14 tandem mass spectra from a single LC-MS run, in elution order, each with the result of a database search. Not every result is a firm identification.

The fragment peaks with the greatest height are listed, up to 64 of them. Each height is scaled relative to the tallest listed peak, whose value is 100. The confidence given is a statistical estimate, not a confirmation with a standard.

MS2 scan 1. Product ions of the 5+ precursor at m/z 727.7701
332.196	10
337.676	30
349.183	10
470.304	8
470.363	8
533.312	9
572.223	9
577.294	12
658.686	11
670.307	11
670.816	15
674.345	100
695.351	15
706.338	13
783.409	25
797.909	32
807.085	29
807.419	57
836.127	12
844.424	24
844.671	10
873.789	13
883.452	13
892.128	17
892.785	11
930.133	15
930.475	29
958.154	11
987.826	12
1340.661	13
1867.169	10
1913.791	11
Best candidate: FLADARPAAQIADRRPTSPSPEAPTGNTAPVESSR with an M+1 precursor
How sure: 55%
Fragment assignments:
ion	m/z
y6	674.345
b23 3+ M+1	807.419
y6 2+	337.676
b23 3+	807.085
b27 3+ M+1	930.475
b22 3+	783.409
b26 3+	892.128
b27 3+	930.133
y5	577.294
y3	349.183
b3	332.196

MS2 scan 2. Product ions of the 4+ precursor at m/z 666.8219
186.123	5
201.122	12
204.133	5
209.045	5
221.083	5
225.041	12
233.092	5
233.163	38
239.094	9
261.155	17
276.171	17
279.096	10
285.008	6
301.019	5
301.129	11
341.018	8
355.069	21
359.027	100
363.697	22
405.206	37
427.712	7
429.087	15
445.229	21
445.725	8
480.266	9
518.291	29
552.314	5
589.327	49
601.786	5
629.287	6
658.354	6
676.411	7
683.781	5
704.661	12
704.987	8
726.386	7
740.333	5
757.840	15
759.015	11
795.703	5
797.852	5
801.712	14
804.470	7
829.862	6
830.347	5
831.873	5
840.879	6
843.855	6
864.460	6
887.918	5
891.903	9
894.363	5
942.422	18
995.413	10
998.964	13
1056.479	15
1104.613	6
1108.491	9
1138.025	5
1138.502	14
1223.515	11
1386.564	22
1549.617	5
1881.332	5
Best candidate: IFKYDITGGRYEESDYHAIGSGGK with an M+1 precursor
How sure: 99%
Cleavages seen: 13 of 23 | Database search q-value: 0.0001 | Protein: Proteasome subunit beta (prcB, A0A0K2GG69) | Protein positions: 170-193 | Taxon: Nitrospira moscoviensis | Order not shown by the fragments: I1-F2, G8-D15, G20-S21, G23-K24
Fragment assignments:
ion	m/z
y7	589.327
a2	233.163
y5	405.206
y6	518.291
y8 2+	363.697
y9 2+	445.229
y18 2+	942.422
b2	261.155
int FK	276.171
y20 2+	1056.479
b21 3+	801.712
y19 2+	998.964
y20 3+	704.661
y21 3+	759.015
int YH	301.129
int YD	279.096
y17 2+	891.903
y8	726.386
b7-NH3	864.460
b4	552.314
y21 2+	1138.025
b15 2+	887.918
y2	204.133
b3-H2O 2+	186.123

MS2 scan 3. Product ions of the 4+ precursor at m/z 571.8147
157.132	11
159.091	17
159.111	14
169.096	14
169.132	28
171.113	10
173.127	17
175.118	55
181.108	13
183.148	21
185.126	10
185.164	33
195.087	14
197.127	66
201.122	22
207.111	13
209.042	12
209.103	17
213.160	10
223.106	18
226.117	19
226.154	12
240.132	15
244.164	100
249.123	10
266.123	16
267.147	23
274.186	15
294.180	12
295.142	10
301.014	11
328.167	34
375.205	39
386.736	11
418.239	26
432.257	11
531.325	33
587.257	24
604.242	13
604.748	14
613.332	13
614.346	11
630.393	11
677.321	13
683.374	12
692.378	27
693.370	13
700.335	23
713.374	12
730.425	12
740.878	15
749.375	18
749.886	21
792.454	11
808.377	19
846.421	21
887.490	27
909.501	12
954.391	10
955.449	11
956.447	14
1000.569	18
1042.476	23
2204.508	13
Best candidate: SYHQAILEVNKLDAAVLKDR with an M+1 precursor
How sure: 90%
Cleavages seen: 9 of 19 | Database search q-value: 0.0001 | Protein: Lysine--tRNA ligase (lysU, A0A0K2GCL3) | Protein positions: 317-336 | Taxon: Nitrospira moscoviensis | Order not shown by the fragments: S1-A5, L7-K11, K18-D19
Fragment assignments:
ion	m/z
y1	175.118
y4	531.325
y8	887.490
y3	418.239
b5	587.257
b6	700.335
a2	223.106
y9	1000.569
y5	630.393
y7 2+	386.736
y14 2+	792.454

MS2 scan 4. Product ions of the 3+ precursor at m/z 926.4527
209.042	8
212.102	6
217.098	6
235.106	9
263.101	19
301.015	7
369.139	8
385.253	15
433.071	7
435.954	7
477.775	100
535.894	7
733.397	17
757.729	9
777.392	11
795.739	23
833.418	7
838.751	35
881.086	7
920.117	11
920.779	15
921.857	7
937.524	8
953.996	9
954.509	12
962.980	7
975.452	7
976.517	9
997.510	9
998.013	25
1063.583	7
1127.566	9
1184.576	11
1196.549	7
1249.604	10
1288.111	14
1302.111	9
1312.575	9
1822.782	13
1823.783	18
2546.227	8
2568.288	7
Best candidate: FDEGGPYSSSGARPWIDAVNREPIR with an M+1 precursor
How sure: 60%
Fragment assignments:
ion	m/z
y8 2+	477.775
y23 3+	838.751
y18-NH3 2+ M+1	998.013
y22 3+	795.739
b2	263.101
b17 M+1	1823.783
y12 2+	733.397
y3	385.253
b17	1822.782
precursor-H2O 3+	920.117
y22-NH3 2+	1184.576
y18-NH3 2+	997.510
y20-NH3 2+	1127.566
y17-NH3 2+	953.996
a2	235.106
y8-NH3	937.524
b22 2+	1196.549
int GGP	212.102

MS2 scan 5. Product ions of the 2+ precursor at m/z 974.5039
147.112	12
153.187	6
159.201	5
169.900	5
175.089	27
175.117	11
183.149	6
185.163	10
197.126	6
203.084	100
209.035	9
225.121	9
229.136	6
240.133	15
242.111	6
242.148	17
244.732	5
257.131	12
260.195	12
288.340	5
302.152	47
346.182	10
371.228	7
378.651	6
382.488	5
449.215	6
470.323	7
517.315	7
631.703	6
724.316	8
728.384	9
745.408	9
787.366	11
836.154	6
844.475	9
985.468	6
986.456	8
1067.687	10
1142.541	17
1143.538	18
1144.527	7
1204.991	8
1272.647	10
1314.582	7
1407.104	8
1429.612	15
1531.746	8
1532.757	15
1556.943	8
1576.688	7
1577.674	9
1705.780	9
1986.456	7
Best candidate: AMVIGTTGFSHVQLDELK with an M+2 precursor
How sure: 90%
Cleavages seen: 8 of 17 | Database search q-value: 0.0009 | Protein: 4-hydroxy-tetrahydrodipicolinate reductase (dapB, A0A0K2G7A9) | Protein positions: 94-111 | Taxon: Nitrospira moscoviensis | Order not shown by the fragments: A1-M2, G5-T7, G8-H11, Q13-E16
Fragment assignments:
ion	m/z
b2	203.084
b3	302.152
a2	175.089
int QL	242.148
y14 M+1	1532.757
y1	147.112
y2	260.195
y11	1272.647
y6	745.408
y7	844.475
y6-NH3	728.384
y14	1531.746
y3-H2O	371.228

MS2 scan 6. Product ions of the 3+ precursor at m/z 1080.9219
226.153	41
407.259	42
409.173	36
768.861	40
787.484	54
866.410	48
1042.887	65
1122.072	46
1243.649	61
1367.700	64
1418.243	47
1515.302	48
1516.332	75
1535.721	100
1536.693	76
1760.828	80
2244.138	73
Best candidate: LPPVVHLAAVPTGVKPKPEAVDDYEEIVTR with an M+1 precursor
How sure: 60%
Fragment assignments:
ion	m/z
y13	1535.721
y15	1760.828
y29 3+	1042.887
y25 2+	1367.700
y28 2+	1515.302
y20 2+	1122.072
b4	407.259

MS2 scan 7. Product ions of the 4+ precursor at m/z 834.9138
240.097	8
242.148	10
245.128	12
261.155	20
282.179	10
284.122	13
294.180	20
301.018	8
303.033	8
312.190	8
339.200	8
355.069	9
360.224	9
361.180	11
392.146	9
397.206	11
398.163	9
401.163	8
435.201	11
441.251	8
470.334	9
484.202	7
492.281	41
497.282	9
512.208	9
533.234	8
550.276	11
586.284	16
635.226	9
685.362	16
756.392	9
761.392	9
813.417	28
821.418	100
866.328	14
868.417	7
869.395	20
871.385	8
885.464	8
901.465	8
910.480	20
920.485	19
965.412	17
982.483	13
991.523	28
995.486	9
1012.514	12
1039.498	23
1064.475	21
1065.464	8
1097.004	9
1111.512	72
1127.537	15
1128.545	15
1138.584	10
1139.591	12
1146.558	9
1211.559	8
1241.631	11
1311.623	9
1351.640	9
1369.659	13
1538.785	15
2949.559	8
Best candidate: TIEQNPADLVASDC[+57.0215]PLAGLQLDQAGASTHVGGK with an M+3 precursor
How sure: 90%
Cleavages seen: 13 of 32 | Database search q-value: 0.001 | Protein: Putative Fe-S oxidoreductase (NITMOv2_4340, A0A0K2GIF4) | Protein positions: 375-407 | Taxon: Nitrospira moscoviensis | Order not shown by the fragments: T1-N5, P6-D8, V10-C14, P15-A17, G18-L21, Q23-A24, S27-T28, G31-K33
Fragment assignments:
ion	m/z
y9	813.417
y21-NH3 2+	1039.498
y19 2+	910.480
y3	261.155
b8	869.395
b5	586.284
y7	685.362
y16	1538.785
y12 M+1	1128.545
y12	1127.537
b9	982.483
int PAD	284.122
y11	1012.514
int PADL	397.206
int PLA	282.179
int LAG	242.148
y5	497.282
int NPAD	398.163
y11-NH3	995.486
y14-NH3	1351.640
y8	756.392
y4	360.224
y16-NH3 2+	761.392
int PLAG	339.200
y19-H2O 2+	901.465

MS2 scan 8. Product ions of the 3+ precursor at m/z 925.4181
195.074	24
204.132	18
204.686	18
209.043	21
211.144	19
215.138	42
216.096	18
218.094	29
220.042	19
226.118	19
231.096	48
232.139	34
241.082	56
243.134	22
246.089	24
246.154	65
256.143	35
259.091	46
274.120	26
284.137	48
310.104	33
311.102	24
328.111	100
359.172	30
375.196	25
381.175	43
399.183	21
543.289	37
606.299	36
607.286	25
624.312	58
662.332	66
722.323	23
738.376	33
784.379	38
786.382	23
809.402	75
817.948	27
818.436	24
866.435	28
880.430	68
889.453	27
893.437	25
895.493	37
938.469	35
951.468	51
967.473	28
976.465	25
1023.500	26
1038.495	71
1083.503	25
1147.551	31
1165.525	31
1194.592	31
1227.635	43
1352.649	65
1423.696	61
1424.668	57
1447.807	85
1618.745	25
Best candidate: EESVYDTFNAGHAGTGVSAAFGMVEAR with an M+1 precursor
How sure: 85%
Cleavages seen: 12 of 26 | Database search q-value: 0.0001 | Protein: 1-deoxy-D-xylulose-5-phosphate synthase (dxs, A0A0K2G973) | Protein positions: 104-130 | Taxon: Nitrospira moscoviensis | Order not shown by the fragments: S3-Y5, D6-H12, G14-T15, G16-V17, G22-V24, A26-R27
Fragment assignments:
ion	m/z
b3-H2O	328.111
y7	809.402
y10	1038.495
y8	880.430
y6	662.332
y14	1352.649
y2	246.154
y15	1423.696
b2-H2O	241.082
y9	951.468
a2	231.096
b2	259.091
y12	1194.592
y22 2+	1083.503
y3	375.196
int GTG	216.096

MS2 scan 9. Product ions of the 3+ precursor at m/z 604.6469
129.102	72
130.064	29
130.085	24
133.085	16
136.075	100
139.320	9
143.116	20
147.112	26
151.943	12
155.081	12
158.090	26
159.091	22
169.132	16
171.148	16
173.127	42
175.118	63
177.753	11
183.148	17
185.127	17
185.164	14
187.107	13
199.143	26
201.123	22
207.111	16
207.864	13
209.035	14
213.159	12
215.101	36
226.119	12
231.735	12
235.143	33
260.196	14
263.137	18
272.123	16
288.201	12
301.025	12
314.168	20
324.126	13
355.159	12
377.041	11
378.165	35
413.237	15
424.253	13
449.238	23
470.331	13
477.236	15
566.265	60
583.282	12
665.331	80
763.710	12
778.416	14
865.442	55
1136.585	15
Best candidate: VYDVVVDGVSLVNNYR with an M+1 precursor
How sure: 99%
Cleavages seen: 8 of 15 | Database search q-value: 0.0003 | Protein: Putative ABC transporter, auxiliary component, ATP-dependent toluene efflux transporter (NITMOv2_0724, A0A0K2G898) | Protein positions: 174-189 | Taxon: Nitrospira moscoviensis | Order not shown by the fragments: V1-Y2, V5-V9, N13-Y15
Fragment assignments:
ion	m/z
immonium Y	136.075
y5	665.331
y1	175.118
y4	566.265
y7	865.442
int SL-CO	173.127
int DV	215.101
b3	378.165
a2	235.143
int VV	199.143
y1-NH3	158.090
a4	449.238
int SL	201.123
int DVV	314.168
b2	263.137
int VV-CO	171.148
int VDG	272.123
int DVVV	413.237
b4	477.236
int LV-CO	185.164
y6	778.416
int VS	187.107
int LV	213.159

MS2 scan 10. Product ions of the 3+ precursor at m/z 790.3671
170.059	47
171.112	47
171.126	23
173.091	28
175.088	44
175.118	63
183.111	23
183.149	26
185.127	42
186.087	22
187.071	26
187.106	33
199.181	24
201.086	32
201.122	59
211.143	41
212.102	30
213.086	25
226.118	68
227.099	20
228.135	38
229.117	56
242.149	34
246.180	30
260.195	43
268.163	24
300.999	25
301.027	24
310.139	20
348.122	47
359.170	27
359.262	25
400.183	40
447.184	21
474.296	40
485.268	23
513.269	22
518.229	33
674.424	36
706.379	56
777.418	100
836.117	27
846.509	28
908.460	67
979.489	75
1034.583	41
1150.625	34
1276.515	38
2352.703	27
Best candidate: LDGNIGC[+57.0215]M[+15.9949]VN[+0.9840]GAGLAMATMDVIK with an M+1 precursor
How sure: 90%
Cleavages seen: 11 of 22 | Protein: Succinate--CoA ligase [ADP-forming] subunit beta (sucC, A0A0K2G945) | Protein positions: 258-280 | Taxon: Nitrospira moscoviensis | Order not shown by the fragments: L1-D2, G3-N4, G6-G13, T18-M19, I22-K23
Fragment assignments:
ion	m/z
y7	777.418
y9	979.489
y8	908.460
a2	201.122
y6	706.379
b2	229.117
int TMD	348.122
y2	260.195
b4	400.183
y4	474.296
b13	1276.515
int AGL	242.149
y3	359.262
a5	485.268
b5	513.269
int GAG	186.087

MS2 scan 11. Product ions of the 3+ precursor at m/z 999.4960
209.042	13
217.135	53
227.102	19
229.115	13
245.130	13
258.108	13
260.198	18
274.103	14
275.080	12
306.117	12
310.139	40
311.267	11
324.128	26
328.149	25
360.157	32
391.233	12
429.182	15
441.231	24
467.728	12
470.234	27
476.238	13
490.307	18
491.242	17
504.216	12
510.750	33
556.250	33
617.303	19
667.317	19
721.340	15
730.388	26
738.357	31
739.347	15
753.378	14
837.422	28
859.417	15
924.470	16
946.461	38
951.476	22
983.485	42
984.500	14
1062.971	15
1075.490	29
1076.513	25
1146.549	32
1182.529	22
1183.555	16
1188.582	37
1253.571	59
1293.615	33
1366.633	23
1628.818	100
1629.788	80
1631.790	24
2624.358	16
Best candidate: ADHPFVAVNC[+57.0215]AAIPETLIESELFGHEK with an M+2 precursor
How sure: 99%
Cleavages seen: 16 of 26 | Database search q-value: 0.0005 | Protein: Nitrogen assimilation regulatory protein NtrX (ntrX, A0A0K2G9K9) | Protein positions: 188-214 | Taxon: Nitrospira moscoviensis | Order not shown by the fragments: A1-H3, P4-V6, P14-L17, G24-K27
Fragment assignments:
ion	m/z
y14	1628.818
b12	1253.571
int PET-H2O	310.139
y8	946.461
y10	1188.582
b10 2+	556.250
b7	738.357
y9	1075.490
b8	837.422
y4	470.234
b3	324.128
y6	730.388
int PET	328.149
int IPET	441.231
b13	1366.633
b9	951.476
b11	1182.529
int PE	227.102
b6	667.317
y5	617.303
y7	859.417
int PF	245.130
b9 2+	476.238
b9-NH3 2+	467.728
b3-H2O	306.117
int NC[+57.0215]	275.080

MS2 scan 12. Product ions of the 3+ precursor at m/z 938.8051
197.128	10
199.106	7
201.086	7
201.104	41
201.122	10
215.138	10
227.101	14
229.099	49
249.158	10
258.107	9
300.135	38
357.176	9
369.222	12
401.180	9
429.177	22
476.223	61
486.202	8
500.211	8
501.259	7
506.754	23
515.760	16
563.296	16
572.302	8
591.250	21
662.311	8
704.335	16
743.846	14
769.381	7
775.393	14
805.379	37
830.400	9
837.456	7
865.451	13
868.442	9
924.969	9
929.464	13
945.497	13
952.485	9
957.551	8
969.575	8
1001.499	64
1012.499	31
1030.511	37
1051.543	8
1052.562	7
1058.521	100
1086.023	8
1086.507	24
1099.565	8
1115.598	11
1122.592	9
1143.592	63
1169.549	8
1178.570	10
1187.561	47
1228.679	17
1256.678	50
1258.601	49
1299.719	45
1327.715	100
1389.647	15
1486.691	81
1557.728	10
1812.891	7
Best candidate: SGVDSLRDVTLLAPMAEGPVTIDWDR with an M+1 precursor
How sure: 99%
Cleavages seen: 15 of 25 | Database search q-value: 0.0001 | Protein: ATP-binding protein (NITMOv2_0506, A0A0K2G8N2) | Protein positions: 561-586 | Taxon: Nitrospira moscoviensis | Order not shown by the fragments: S1-D8, P19-V20, W24-R26
Fragment assignments:
ion	m/z
y9	1058.521
b13	1327.715
y13	1486.691
y8	1001.499
b11	1143.592
y3	476.223
b12	1256.678
y11	1258.601
int PM	229.099
y10	1187.561
a13	1299.719
int PM-CO	201.104
int APM	300.135
b10	1030.511
y6	805.379
b10-H2O	1012.499
b10-H2O 2+	506.754
int PMAE	429.177
y4	591.250
a12	1228.679
b11-H2O 2+	563.296
b10 2+	515.760
y5	704.335
y12	1389.647
y13 2+	743.846
b9	929.464
a11	1115.598
int PV	197.128
int SL	201.122
int TL	215.138
y14	1557.728
int AEG	258.107
b8	830.400
b11 2+	572.302
int PMAEG	486.202
y10-H2O	1169.549
int AE	201.086
y8 2+	501.259
b18	1812.891

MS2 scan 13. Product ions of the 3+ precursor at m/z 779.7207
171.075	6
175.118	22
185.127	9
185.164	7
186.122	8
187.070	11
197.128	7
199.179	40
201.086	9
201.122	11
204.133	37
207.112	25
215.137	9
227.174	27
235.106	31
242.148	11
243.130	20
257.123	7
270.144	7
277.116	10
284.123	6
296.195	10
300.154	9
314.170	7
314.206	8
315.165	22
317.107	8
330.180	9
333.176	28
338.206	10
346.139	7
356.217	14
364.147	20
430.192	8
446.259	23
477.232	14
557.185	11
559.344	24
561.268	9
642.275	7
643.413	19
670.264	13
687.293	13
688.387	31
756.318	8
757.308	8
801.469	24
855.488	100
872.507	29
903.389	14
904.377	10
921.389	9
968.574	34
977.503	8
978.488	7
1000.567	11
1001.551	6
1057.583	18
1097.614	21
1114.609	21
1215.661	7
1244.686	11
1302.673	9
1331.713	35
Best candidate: AGESDNISFISTGGGAALELLEGK with an M+1 precursor
How sure: 99%
Cleavages seen: 14 of 23 | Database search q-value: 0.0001 | Protein: Phosphoglycerate kinase (pgk, A0A0K2G913) | Protein positions: 363-386 | Taxon: Nitrospira moscoviensis | Order not shown by the fragments: A1-I7, S8-F9, G15-A16, G23-K24
Fragment assignments:
ion	m/z
y8-NH3	855.488
int LL-CO	199.179
y2	204.133
y6	688.387
int SF	235.106
y8	872.507
y3	333.176
int LL	227.174
int SF-CO	207.112
y5	559.344
y7	801.469
y4	446.259
y3-H2O	315.165
y12	1114.609
y11	1057.583
int LEL	356.217
b9-H2O	903.389
b7	687.293
b7-NH3	670.264
y10	1000.567
b6-NH3	557.185
int GE	187.070
int IS	201.122
int LEL-H2O	338.206
b9-NH3	904.377
b9	921.389
int LEG	300.154
int AL	185.127
y14	1302.673
b8-NH3	757.308
b8-H2O	756.318
int SDNI	430.192
int SDN	317.107
y2-H2O	186.122
int ALE	314.170
y13	1215.661
int GGAA	257.123

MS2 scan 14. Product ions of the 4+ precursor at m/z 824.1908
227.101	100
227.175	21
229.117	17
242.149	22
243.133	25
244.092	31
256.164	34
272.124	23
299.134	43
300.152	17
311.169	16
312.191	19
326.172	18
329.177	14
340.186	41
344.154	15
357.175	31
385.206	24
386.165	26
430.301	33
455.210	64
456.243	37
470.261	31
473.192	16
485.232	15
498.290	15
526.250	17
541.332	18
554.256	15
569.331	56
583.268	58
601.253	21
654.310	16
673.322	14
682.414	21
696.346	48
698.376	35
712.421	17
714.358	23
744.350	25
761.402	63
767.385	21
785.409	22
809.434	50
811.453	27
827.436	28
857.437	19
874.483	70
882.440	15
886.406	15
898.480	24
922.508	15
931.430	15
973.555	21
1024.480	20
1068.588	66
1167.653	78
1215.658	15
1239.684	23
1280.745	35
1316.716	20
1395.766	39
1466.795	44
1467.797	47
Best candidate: ALAEALLEKEVLDAPEIDQILLQSSSQTVPA with an M+2 precursor
How sure: 80%
Fragment assignments:
ion	m/z
b11	1167.653
b10	1068.588
int PEID	455.210
int PEIDQ	583.268
b6	569.331
b14 M+1	1467.797
b14	1466.795
int PEI	340.186
b13	1395.766
b5	456.243
b12	1280.745
b3	256.164
int IDQ	357.175
int IDQI	470.261
b8	811.453
b4	385.206
int AEA	272.124
b7	682.414
a6	541.332
int LDA	300.152

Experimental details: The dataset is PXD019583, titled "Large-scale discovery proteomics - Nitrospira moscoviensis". In terms of species, the sample is from Nitrospira moscoviensis. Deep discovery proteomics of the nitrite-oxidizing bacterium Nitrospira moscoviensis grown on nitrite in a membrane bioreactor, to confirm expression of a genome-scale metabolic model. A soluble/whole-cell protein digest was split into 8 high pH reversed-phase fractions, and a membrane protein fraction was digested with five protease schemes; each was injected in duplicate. Conditions of this sample: run type: fraction series; strain: M-1; genome: NZ_CP011801.1; material: cells; medium: NOB mineral salts medium with nitrite; setting: membrane bioreactor, steady state; extract: soluble protein fraction, high pH reversed-phase fractionated; fraction: high pH fraction 6. Enzyme used for proteolysis: trypsin. These spectra were measured on Q Exactive.